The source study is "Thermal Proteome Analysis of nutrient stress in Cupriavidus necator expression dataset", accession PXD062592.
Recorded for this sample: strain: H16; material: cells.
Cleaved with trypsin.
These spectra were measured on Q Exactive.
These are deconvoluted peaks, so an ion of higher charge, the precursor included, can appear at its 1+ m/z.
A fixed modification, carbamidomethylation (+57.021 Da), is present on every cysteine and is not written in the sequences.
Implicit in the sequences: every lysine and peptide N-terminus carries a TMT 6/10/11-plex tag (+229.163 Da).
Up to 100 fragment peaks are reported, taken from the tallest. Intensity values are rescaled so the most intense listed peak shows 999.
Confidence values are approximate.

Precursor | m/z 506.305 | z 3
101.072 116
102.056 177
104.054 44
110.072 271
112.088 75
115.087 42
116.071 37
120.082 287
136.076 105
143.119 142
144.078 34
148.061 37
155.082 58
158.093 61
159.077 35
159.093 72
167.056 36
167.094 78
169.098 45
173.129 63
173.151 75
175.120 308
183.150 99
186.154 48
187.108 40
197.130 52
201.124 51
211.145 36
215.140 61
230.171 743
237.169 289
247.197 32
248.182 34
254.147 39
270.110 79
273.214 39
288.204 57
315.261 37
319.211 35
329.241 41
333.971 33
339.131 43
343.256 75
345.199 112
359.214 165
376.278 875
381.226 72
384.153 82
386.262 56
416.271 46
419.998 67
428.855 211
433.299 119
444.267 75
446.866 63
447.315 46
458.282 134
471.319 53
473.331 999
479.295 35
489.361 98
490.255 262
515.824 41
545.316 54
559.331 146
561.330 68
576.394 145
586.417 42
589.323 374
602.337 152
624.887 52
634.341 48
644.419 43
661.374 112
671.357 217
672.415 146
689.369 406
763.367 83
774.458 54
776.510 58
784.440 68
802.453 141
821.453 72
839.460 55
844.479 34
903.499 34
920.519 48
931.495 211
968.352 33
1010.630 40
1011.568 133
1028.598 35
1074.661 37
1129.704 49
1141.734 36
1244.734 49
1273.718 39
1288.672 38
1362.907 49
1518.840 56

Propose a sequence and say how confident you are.
- DVTGSIELPK: 0.99

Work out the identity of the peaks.
102.056 imm(E) | 230.171 whole tag | 237.169 y2++ | 345.199 b1 | 376.278 y1 | 416.271 a2 | 444.267 b2 | 473.331 y2 | 545.316 b3 | 586.417 y3 | 602.337 b4 | 661.374 a5 | 671.357 b5-H2O | 689.369 b5 | 774.458 a6 | 784.440 b6-H2O | 802.453 b6 | 903.499 a7 | 931.495 b7

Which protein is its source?
Elongation factor Tu (tuf1, Q0K5Z9), residues 339 to 348.

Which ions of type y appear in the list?
y1, y2 and y3.

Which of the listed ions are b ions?
b1, b2, b3, b4, b5, b6 and b7.